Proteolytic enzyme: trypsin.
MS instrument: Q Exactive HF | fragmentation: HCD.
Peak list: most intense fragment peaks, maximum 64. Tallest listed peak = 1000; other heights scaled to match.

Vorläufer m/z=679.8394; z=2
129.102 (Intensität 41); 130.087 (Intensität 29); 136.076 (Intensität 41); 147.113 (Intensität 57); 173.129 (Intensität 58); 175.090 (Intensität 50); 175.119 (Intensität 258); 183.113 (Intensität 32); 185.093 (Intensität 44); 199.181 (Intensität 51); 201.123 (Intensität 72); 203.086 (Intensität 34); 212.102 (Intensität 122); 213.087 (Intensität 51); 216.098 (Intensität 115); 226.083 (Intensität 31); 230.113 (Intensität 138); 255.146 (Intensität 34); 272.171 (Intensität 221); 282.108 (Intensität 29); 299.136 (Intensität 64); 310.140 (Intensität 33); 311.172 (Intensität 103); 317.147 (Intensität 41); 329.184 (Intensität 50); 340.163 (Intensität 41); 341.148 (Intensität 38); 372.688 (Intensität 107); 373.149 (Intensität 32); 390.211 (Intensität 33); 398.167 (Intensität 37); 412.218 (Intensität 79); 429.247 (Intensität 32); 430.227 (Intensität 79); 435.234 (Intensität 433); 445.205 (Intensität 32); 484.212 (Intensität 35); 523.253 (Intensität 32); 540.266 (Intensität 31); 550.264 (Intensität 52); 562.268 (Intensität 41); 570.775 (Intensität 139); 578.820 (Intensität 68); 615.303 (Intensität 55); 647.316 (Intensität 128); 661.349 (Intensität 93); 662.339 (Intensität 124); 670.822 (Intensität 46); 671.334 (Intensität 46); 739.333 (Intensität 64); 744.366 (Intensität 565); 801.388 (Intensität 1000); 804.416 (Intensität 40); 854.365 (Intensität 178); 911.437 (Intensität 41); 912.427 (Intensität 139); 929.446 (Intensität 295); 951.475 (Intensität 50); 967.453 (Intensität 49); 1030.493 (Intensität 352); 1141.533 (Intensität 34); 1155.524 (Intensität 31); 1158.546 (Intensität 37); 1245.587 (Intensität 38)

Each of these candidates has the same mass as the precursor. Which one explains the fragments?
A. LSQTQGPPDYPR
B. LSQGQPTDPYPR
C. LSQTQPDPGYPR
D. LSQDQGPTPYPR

Candidate A. The b and y ions that match come to 16 for A, 9 for B, 11 for C and 8 for D.

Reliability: 0.99
Interpreted peaks:
immonium Y: 136.076
a2: 173.129
y1: 175.119
b2-H2O: 183.113
int PD-CO: 185.093
b2: 201.123
int QT-H2O: 212.102
int PD: 213.087
int SQ: 216.098
int QT: 230.113
y2-NH3: 255.146
y2: 272.171
int SQT-H2O: 299.136
int PPD: 310.140
b3-H2O: 311.172
int SQT: 317.147
b3: 329.184
y6++: 372.688
b4-H2O: 412.218
b4: 430.227
y3: 435.234
int SQTQ: 445.205
y4: 550.264
y10-H2O++: 570.775
b6: 615.303
y5: 647.316
precursor-H2O++: 670.822
precursor-NH3++: 671.334
y6: 744.366
y7: 801.388
y8-H2O: 911.437
y8-NH3: 912.427
y8: 929.446
y9: 1030.493
y10-NH3: 1141.533
y10: 1158.546
y11: 1245.587